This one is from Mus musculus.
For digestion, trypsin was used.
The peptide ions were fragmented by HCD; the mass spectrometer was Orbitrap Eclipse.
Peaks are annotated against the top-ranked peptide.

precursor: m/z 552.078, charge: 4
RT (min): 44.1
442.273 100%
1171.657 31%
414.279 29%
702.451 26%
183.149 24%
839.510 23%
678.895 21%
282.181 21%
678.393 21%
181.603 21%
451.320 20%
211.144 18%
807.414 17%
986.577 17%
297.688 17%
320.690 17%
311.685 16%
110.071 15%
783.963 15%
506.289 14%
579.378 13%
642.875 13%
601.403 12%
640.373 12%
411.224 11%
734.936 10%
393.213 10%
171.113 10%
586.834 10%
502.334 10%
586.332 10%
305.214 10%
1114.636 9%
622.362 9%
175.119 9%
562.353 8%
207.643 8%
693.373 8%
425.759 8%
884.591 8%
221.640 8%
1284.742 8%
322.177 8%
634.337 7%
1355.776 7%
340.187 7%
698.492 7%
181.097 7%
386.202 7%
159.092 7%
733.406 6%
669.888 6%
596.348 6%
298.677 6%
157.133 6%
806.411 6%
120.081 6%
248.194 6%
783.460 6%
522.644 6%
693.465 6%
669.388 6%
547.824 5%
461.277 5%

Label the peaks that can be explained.
175.119 is y1, 502.334 is y4, 601.403 is y5, 702.451 is y6, 839.510 is y7, 986.577 is y8, 1114.636 is y9, 1171.657 is y10, 586.332 is y10^2+, 1284.742 is y11, 642.875 is y11^2+, 1355.776 is y12, 678.393 is y12^2+, 734.936 is y13^2+, 783.460 is y14^2+, 522.644 is y14^3+, 442.273 is b1, 221.640 is b1^2+, 640.373 is b3, 320.690 is b3^2+, 425.759 is b5^2+, 461.277 is b6^2+, 669.388 is y12-18^2+, 622.362 is b3-18, 311.685 is b3-18^2+, 414.279 is a1, 547.824 is precursor-17^4+, 171.113 is internal-LG, 183.149 is internal-PL-28, 211.144 is internal-PL, 282.181 is internal-PLA, 110.071 is Imm-H, 120.081 is Imm-F, 305.214 is cleaved tag, 586.834 is y10^2+ iso1, 669.888 is y12-18^2+ iso1, 678.895 is y12^2+ iso1

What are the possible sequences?
(+304.21)-HPTPLALGQFHTVTLLR
Certainty: very strong

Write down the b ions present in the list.
b1, b3, b5 and b6.

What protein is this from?
Basement membrane-specific heparan sulfate proteoglycan core protein (Hspg2, Q05793), residues 3066 to 3082.

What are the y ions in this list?
y1, y4, y5, y6, y7, y8, y9, y10, y11, y12, y13 and y14.